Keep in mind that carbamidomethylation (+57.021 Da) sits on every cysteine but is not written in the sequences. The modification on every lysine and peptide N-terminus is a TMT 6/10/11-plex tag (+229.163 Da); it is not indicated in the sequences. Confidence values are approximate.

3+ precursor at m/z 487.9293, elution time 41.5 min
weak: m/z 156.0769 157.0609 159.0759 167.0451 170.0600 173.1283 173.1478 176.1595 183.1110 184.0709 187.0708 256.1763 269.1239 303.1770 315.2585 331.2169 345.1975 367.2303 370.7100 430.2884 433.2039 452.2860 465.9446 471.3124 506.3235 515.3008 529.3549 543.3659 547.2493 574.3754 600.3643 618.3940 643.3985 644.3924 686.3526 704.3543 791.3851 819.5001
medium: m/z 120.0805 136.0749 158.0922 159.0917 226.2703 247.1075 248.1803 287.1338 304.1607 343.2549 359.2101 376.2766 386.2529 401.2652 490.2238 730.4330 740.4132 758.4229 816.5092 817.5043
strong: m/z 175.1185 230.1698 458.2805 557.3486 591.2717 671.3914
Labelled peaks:
- 175.1185: y1 +R
- 304.1607: y2 +E
- 433.2039: y3 +E
- 490.2238: y4 +G
- 591.2717: y5 +T
- 704.3543: y6 +L
- 791.3851: y7 +S
- 343.2549: b1 +L
- 458.2805: b2 +D
- 557.3486: b3 +V
- 671.3914: b4 +N
- 758.4229: b5 +S
- 158.0922: y1-NH3
- 287.1338: y2-NH3
- 740.4132: b5-H2O
- 315.2585: a1
- 430.2884: a2
- 529.3549: a3
- 643.3985: a4
- 730.4330: a5
- 159.0759: int TG
- 187.0708: int GE
- 230.1698: cleaved tag
Rank 1: LDVNSLTGEER, 0.99
Monoisotopic mass: 1460.7674 Da
Precursor error: -0.9 ppm
Bond coverage: 10 of 10
Protein match: Chromodomain-helicase-DNA-binding protein 9 (CHD9, Q3L8U1)
Residues: 2550-2560
Observed mass: 1460.766 Da
Order taken from the database: none

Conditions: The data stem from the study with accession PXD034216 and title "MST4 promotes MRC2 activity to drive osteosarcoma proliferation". Biological source: Homo sapiens. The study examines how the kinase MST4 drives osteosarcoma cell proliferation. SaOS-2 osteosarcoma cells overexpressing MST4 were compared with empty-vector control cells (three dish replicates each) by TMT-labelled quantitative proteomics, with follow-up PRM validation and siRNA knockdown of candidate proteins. For digestion, trypsin was used. MS instrument: Orbitrap Fusion | fragmentation: HCD.